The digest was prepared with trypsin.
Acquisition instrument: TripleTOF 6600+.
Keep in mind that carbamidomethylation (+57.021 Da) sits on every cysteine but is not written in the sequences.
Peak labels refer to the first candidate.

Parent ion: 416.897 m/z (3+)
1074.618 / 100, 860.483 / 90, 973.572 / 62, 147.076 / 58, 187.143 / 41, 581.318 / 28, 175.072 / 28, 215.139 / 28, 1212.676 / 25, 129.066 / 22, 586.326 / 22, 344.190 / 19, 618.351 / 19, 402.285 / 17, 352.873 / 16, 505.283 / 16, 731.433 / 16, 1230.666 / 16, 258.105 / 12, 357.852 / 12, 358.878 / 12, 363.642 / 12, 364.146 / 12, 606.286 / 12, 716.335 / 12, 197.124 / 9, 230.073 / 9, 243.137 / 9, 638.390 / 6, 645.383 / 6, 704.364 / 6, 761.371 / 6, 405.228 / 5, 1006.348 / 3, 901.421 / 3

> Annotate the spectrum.
y9 at 1074.618 | y7 at 860.483 | y8 at 973.572 | a2 at 147.076 | internal TI-CO at 187.143 | y10²⁺ at 581.318 | b2 at 175.072 | internal TI at 215.139 | y5 at 618.351 | y3 at 402.285 | y6 at 731.433 | b3-H2O at 258.105 | y9³⁺ at 358.878 | internal IE at 243.137

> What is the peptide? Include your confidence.
* SSTIELTDVKR: high, 99%